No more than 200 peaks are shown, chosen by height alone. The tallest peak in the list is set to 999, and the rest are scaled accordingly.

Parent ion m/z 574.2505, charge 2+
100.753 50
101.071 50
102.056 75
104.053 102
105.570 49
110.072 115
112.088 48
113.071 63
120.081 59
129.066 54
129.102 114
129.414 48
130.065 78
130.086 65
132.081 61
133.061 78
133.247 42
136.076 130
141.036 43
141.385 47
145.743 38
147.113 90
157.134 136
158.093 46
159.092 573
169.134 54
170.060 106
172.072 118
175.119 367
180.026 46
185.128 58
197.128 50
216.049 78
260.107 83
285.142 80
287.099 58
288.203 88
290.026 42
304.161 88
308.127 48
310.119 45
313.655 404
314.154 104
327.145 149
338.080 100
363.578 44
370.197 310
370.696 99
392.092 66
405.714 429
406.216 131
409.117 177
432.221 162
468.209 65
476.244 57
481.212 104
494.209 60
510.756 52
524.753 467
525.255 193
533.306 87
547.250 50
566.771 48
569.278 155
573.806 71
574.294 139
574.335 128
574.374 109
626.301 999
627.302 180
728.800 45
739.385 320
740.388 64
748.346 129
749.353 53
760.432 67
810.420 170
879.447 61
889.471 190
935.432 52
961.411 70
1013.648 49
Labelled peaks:
175.119 y1
304.161 y2
432.221 y3
569.278 y4
285.142 y4^2
626.301 y5
313.655 y5^2
739.385 y6
370.197 y6^2
810.420 y7
405.714 y7^2
961.411 y8
481.212 y8^2
338.080 b2
409.117 b3
158.093 y1-NH3
157.134 int AI-CO
185.128 int AI
101.071 imm. Q
102.056 imm. E
110.072 imm. H
112.088 imm. R-NH3
159.092 imm. W
314.154 y5^2 iso1
370.696 y6^2 iso1
406.216 y7^2 iso1
627.302 y5 iso1
740.388 y6 iso1
Best candidate: WC[Trioxidation]AIGHQER (0.90)
Mass error: -1.0 ppm
Bond coverage: 8 of 8
Source protein: Serotransferrin (TF, Q29443)
Residues: 366-374
Taxon: Bos taurus
Residues the ladder does not order: none

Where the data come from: The study's record names Homo sapiens and Mycobacterium tuberculosis H37Rv. Sample conditions: material: exhaled breath condensate; extract: total protein, trypsin digest. Protein digestion was performed with trypsin. Tandem mass spectra were obtained on Q Exactive HF-X.